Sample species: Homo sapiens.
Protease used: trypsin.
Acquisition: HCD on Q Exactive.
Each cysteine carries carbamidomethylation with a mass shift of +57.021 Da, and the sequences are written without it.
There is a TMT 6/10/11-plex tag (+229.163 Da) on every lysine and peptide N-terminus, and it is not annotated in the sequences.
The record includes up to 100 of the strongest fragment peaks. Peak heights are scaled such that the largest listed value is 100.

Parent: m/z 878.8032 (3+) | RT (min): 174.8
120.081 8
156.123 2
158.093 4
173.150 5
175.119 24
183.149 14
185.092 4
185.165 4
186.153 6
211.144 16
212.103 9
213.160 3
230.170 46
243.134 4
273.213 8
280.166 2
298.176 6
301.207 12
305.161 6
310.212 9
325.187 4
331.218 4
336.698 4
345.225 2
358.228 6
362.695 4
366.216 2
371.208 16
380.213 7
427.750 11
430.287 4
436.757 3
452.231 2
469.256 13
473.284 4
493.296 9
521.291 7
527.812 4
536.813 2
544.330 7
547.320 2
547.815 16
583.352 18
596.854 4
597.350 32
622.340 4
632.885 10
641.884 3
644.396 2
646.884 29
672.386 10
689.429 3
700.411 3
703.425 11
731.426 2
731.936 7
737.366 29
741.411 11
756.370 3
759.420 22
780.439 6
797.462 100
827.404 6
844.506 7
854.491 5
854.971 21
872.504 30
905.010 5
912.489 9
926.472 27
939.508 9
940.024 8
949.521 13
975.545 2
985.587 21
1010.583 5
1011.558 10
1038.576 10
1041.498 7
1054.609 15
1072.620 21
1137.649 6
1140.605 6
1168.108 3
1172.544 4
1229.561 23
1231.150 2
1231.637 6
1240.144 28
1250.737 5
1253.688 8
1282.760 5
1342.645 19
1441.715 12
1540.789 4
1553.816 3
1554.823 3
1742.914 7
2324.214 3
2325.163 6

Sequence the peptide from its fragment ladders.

The precursor ion (m/z 878.8032, charge 3+) has a neutral mass of 2633.388 Da.

From the C-terminus, the y series, with water plus one proton (19.018) as its origin:
y1 175.119: +156.101 = R
y3 469.256: +294.137 = perhaps F + F
y? 756.370: +287.114 = a gap, perhaps T + W
y? 827.404: +71.034 = A
y? 926.472: +99.068 = V
y? 1041.498: +115.026 = D
y? 1172.544: +131.046 = M
y? 1229.561: +57.017 = G
y? 1342.645: +113.084 = L/I
y? 1441.715: +99.070 = V
y? 1540.789: +99.074 = V
From the final y ion to the whole peptide (MH+): 1093.61 = residues left unassigned

b fragments, read from the N-terminus, starting with one proton (1.007):
b1 301.207: +300.200 = A with the terminal +229.16
b2 358.228: +57.021 = G
b3 521.291: +163.063 = Y
b4 622.340: +101.049 = T
b5 737.366: +115.026 = D

b 737.366 plus y 1540.789 differs from the neutral mass plus two protons by 357.25 = K(+229.16)

Reading, N- to C-terminus: AGYTDKVVLGMDVA<gap 287.114><gap 294.137>R (unresolved stretches are given as masses). Mass does not tell L from I, so L stands for either.

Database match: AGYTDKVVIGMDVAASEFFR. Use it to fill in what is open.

287.114: ASE, 287.112 by calculation
294.137: FF, 294.137 by calculation
The peptide's calculated mass is 2633.393 Da.

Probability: 99%
Ion assignments:
| m/z | ion |
|---|---|
| 120.08 | Imm-F |
| 158.09 | y1-NH3 |
| 175.12 | y1 |
| 185.17 | internal-VI-CO |
| 213.16 | internal-VI |
| 230.17 | intact tag |
| 273.21 | a1 |
| 301.21 | b1 |
| 305.16 | y2-NH3 |
| 358.23 | b2 |
| 452.23 | y3-NH3 |
| 469.26 | y3 |
| 493.30 | a3 |
| 521.29 | b3 |
| 547.82 | b6++ |
| 597.35 | b7++ |
| 622.34 | b4 |
| 646.88 | b8++ |
| 703.43 | b9++ |
| 731.94 | b10++ |
| 737.37 | b5 |
| 756.37 | y6 |
| 797.46 | b11++ |
| 827.40 | y7 |
| 854.97 | b12++ |
| 926.47 | y8 |
| 940.02 | b14++ |
| 949.52 | y15++ |
| 975.55 | b15++ |
| 1041.50 | y9 |
| 1172.54 | y10 |
| 1229.56 | y11 |
| 1342.65 | y12 |
| 1441.72 | y13 |
| 1540.79 | y14 |